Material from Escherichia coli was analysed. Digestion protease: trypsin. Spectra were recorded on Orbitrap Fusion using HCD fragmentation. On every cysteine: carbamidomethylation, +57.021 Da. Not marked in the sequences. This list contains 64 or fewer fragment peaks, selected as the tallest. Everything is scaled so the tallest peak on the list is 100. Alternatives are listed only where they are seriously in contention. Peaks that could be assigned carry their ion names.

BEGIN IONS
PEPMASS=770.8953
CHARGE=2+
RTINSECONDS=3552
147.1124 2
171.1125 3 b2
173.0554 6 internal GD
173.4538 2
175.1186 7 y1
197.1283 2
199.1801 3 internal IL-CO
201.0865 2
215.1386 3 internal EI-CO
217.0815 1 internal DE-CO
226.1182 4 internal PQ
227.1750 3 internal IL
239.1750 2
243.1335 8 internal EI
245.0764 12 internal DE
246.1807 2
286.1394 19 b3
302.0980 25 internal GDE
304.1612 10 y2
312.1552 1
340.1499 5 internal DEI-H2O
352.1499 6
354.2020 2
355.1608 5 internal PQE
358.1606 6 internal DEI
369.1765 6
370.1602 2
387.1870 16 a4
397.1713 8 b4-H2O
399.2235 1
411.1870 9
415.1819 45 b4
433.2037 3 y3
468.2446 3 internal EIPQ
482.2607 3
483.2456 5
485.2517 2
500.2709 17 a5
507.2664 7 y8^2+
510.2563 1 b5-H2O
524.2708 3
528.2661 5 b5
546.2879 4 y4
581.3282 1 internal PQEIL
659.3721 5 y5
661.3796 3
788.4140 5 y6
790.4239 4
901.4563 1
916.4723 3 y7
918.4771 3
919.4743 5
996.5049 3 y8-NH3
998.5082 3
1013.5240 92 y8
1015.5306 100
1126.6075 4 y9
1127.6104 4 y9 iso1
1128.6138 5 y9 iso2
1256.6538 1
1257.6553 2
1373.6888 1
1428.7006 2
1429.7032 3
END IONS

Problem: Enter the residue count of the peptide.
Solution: 13 residues long.

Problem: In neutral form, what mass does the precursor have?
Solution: A neutral mass of 1539.776 Da follows from (m/z − 1.00728) × 2.

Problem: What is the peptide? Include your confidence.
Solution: IGDEIPQEILEER
Assignment confidence: 99%

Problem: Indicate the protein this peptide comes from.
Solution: Threonine synthase (thrC, P00934), residues 63 to 75.

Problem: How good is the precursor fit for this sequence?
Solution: The mass error is -1.3 ppm, as the calculated m/z is 770.8963.